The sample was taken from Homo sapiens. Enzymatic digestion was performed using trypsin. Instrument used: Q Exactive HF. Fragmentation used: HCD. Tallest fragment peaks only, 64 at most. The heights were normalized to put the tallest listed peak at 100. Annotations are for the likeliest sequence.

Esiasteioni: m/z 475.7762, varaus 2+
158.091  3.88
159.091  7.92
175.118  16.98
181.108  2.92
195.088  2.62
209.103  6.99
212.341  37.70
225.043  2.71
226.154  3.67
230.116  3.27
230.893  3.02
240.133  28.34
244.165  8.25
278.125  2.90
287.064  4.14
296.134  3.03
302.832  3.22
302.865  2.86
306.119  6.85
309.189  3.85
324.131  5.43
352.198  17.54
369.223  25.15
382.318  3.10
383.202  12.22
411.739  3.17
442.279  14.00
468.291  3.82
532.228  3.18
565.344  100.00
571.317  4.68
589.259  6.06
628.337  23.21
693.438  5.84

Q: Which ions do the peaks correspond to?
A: y1-NH3 = 158.091 | y1 = 175.118 | internal KP = 226.154 | a3 = 230.116 | y3-NH3 = 352.198 | y3 = 369.223 | y7++ = 411.739 | y4 = 468.291 | y5 = 565.344 | y6 = 693.438

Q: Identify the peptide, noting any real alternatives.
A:
1. GAEKPVPPR, 0.99

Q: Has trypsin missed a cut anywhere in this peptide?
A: None were missed.

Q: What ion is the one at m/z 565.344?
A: The signal at m/z 565.344 corresponds to y5, namely the last 5 residues (PVPPR), charge 1+.

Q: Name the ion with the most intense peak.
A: The ion y5 accounts for m/z 565.344: the last 5 residues (PVPPR), charge 1+.

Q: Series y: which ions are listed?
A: y1, y3, y4, y5, y6 and y7.